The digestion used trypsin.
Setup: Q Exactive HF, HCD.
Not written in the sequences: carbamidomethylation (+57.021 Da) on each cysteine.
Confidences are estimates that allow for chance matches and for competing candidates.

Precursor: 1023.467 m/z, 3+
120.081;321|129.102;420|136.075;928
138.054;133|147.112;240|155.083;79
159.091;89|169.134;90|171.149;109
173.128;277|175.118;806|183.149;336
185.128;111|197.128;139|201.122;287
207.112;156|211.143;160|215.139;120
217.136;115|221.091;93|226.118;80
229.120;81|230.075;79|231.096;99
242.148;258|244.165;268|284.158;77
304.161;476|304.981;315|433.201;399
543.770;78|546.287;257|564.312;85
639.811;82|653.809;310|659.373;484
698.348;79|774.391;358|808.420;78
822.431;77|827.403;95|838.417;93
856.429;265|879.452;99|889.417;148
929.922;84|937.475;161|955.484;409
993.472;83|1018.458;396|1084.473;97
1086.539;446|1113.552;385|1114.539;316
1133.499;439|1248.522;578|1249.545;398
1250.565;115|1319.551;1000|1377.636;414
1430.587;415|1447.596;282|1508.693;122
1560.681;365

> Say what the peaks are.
[(175.118, "y1 +R"), (304.161, "y2 +E"), (433.201, "y3 +E"), (546.287, "y4 +L"), (659.373, "y5 +L"), (774.391, "y6 +D"), (889.417, "y7 +D"), (1018.458, "y8 +E"), (1133.499, "y9 +D"), (1248.522, "y10 +D"), (1319.551, "y11 +A"), (1447.596, "y12 +Q"), (1560.681, "y13 +L"), (698.348, "b6"), (856.429, "b8 +GT"), (955.484, "b9 +V"), (1086.539, "b10 +M"), (543.770, "b10(2+)"), (653.809, "b12(2+) +YG"), (1377.636, "b13 +A"), (1508.693, "b14 +M"), (1430.587, "y12-NH3"), (838.417, "b8-H2O"), (937.475, "b9-H2O"), (171.149, "a2"), (173.128, "int. TV-CO"), (201.122, "int. TV"), (221.091, "int. YG"), (242.148, "int. LQ"), (120.081, "imm. F"), (136.075, "imm. Y")]

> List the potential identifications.
VVFNHTGTVMYGAMLQADDEDDLLEER
ID confidence: confident

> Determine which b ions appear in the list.
b6, b8, b9, b10, b12, b13 and b14.

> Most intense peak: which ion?
The peak at m/z 1319.551 belongs to y11, i.e. the last 11 residues (ADDEDDLLEER), charge 1+.

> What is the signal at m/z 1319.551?
m/z 1319.551 is y11: the last 11 residues (ADDEDDLLEER), charge 1+.